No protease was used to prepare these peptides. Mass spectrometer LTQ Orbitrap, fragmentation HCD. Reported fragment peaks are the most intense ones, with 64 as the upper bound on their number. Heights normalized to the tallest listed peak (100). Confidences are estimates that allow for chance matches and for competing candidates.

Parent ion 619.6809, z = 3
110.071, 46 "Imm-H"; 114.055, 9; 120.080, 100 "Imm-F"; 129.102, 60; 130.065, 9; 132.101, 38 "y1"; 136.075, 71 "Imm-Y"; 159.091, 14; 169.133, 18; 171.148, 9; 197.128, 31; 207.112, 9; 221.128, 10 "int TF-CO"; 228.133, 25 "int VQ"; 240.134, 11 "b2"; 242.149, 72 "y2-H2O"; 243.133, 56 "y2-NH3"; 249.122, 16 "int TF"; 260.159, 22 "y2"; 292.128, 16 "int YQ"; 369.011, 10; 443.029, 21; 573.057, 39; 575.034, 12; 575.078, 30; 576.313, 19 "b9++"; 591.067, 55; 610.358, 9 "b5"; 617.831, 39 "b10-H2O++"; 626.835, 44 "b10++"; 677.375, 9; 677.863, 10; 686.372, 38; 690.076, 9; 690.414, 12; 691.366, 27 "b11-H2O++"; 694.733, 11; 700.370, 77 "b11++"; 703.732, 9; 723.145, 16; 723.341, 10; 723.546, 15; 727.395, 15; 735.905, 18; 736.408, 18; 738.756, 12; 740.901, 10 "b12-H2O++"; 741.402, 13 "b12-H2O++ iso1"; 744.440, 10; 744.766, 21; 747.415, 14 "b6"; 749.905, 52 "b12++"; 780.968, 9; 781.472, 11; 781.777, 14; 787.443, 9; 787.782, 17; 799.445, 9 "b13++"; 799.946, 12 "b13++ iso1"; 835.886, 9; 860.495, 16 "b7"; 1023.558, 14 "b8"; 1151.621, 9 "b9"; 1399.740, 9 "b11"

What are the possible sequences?
1. (-17.03)-QKKEIHLYQTFVVQL (prob. 0.99)

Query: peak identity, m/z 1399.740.
What appears at m/z 1399.740 is b11, namely the first 11 residues (QKKEIHLYQTF), charge 1+.

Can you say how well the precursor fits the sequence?
m/z (calc) = 619.6805; error = +0.7 ppm.

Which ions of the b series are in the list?
b2, b5, b6, b7, b8, b9, b10, b11, b12 and b13.

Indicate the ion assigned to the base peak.
For m/z 120.080, the assignment is Imm-F: the immonium ion of phenylalanine.